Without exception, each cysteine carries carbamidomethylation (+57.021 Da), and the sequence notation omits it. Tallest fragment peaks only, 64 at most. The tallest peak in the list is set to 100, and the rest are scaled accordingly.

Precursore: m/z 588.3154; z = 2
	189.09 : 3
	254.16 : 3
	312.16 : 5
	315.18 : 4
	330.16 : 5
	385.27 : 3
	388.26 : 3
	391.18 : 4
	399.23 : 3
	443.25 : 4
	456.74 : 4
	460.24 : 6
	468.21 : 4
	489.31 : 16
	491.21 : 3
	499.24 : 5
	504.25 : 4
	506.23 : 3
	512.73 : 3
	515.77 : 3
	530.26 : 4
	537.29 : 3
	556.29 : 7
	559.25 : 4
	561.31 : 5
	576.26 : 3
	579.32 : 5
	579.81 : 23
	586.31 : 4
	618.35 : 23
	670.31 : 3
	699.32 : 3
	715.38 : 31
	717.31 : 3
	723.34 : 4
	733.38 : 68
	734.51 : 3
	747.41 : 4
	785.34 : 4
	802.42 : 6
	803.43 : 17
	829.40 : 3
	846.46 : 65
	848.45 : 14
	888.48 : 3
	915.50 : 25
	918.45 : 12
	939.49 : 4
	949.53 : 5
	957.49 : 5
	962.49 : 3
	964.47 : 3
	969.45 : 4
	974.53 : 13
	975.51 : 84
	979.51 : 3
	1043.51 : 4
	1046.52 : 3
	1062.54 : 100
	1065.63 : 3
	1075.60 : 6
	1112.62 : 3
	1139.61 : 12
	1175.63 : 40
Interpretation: LSELDETQLK
Certainty: near certain
Chemical formula: C50H86N12O20
Theoretical neutral mass: 1174.6081 Da
Intensity explained: 52%
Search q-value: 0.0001
Fragment matches: b3-H2O (312.16) | b3 (330.16) | y3 (388.26) | b4 (443.25) | y4 (489.31) | p-H2O++ (579.32) | y5 (618.35) | y6 (733.38) | y7 (846.46) | y8-H2O (957.49) | y8 (975.51) | y9 (1062.54)

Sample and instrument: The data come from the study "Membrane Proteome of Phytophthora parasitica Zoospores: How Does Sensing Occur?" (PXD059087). Sample from Phytophthora nicotianae. Experimental condition: material: zoospore flagella membrane fraction; time: zoospore stage; medium: V8 liquid medium, then 2% water agar for 7 days, zoospores released in water; extract: membrane-enriched (Mem-PER), SDS-PAGE gel band in-gel tryptic digest. The proteins had been digested by trypsin. Recorded on timsTOF Pro.